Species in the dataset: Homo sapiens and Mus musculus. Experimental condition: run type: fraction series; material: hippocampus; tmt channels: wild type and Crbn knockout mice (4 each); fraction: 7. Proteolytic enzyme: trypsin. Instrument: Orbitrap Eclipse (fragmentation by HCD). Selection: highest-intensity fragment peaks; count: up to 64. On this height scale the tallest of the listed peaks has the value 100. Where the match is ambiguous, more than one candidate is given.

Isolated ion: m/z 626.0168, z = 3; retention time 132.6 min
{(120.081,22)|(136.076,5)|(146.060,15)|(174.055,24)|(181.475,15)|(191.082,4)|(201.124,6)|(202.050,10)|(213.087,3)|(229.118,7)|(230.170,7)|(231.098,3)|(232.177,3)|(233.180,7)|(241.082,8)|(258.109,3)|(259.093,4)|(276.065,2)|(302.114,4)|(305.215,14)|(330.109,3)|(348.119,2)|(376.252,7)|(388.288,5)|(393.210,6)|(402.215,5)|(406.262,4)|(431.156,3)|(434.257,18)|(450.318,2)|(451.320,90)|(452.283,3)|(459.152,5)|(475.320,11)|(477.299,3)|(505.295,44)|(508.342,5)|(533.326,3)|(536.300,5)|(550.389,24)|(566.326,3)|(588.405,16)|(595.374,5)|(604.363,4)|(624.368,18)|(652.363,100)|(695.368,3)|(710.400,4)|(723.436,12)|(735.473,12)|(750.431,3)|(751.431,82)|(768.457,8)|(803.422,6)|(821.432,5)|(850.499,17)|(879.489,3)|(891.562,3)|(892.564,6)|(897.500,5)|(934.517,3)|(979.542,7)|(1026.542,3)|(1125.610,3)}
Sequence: [TMTpro]-EAFVVEEW[Dioxidation]VK[TMTpro] - 90%
Modifications: a TMTpro tag on the N-terminus, dioxidation on W8 and a TMTpro tag on K10
Order not shown by the fragments: none
Annotation: 451.320 [y_1], 550.389 [y_2], 768.457 [y_3], 897.500 [y_4], 1026.542 [y_5], 1125.610 [y_6], 434.257 [b_1], 505.295 [b_2], 652.363 [b_3], 751.431 [b_4], 850.499 [b_5], 979.542 [b_6], 879.489 [y_4-H2O], 406.262 [a_1], 477.299 [a_2], 624.368 [a_3], 723.436 [a_4], 201.124 [internal VE-CO], 229.118 [internal VE], 231.098 [internal EE-CO], 241.082 [internal EE-H2O], 259.093 [internal EE], 330.109 [internal EW[Dioxidation]-H2O], 348.119 [internal EW[Dioxidation]], 120.081 [immonium F], 305.215 [cleaved tag]